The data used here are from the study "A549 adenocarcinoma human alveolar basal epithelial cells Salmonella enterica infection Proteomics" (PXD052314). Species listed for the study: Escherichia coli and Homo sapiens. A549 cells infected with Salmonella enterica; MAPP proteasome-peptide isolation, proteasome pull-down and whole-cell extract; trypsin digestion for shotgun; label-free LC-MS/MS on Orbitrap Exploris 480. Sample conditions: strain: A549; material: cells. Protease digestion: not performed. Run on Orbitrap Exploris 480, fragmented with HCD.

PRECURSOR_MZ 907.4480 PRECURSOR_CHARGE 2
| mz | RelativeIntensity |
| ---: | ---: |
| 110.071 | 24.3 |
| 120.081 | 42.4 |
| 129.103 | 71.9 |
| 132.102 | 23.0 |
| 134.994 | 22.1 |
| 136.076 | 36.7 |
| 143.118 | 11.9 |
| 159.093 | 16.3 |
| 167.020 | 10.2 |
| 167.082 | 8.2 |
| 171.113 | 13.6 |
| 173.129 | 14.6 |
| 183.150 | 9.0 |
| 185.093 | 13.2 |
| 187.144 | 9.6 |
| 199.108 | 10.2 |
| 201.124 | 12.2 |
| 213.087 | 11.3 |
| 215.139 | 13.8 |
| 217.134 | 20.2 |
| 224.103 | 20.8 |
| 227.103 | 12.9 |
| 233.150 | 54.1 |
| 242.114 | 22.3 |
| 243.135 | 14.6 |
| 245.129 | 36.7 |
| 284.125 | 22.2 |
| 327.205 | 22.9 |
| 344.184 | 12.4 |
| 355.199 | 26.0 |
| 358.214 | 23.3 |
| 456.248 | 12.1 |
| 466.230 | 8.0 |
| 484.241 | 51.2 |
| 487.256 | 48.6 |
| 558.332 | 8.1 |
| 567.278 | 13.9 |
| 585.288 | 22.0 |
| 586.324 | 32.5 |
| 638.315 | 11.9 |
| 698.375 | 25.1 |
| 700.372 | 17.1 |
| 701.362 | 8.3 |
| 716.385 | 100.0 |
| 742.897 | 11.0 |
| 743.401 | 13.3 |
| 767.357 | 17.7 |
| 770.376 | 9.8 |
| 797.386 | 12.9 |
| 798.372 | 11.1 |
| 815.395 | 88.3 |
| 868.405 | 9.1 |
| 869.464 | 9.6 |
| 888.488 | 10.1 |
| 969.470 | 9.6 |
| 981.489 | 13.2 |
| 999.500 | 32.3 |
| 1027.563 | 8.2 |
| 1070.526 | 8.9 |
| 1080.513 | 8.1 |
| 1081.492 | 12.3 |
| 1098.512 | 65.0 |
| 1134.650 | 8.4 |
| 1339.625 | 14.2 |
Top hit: PFLEVNDPGEPSGLETL 99%
Modifications: none | Elemental formula: C81H124N18O29 | Mass error: +1.8 ppm | Share of listed intensity explained: 71% | From protein: Sulfotransferase 1A3 (SULT1A3, P0DMM9) | Taxon: Homo sapiens | Measured neutral mass: 1812.881 Da | Residues whose order the peaks leave open: P1-F2, P8-G9, P11-G13, L14-E15
Annotation: y1 at 132.102, y2 at 233.150, y7 at 716.385, y10 at 999.500, b2 at 245.129, b3 at 358.214, b4 at 487.256, b5 at 586.324, b6 at 700.372, b7 at 815.395, b9 at 969.470, b10 at 1098.512, b13 at 1339.625, y2-H2O at 215.139, y3-H2O at 344.184, y7-H2O at 698.375, y10-H2O at 981.489, b7-H2O at 797.386, b7-NH3 at 798.372, b10-NH3 at 1081.492, a2 at 217.134, a5 at 558.332, int(GL-CO) at 143.118, int(PS-H2O) at 167.082, int(GL) at 171.113, int(PS) at 185.093, int(EP-CO) at 199.108, int(DP) at 213.087, int(PSG-H2O) at 224.103, int(EP) at 227.103, int(PSG) at 242.114, int(LE) at 243.135, int(PGE) at 284.125, int(PSGL) at 355.199, int(LEVN) at 456.248, int(PSGLE) at 484.241, int(PSGLET) at 585.288, imm(F) at 120.081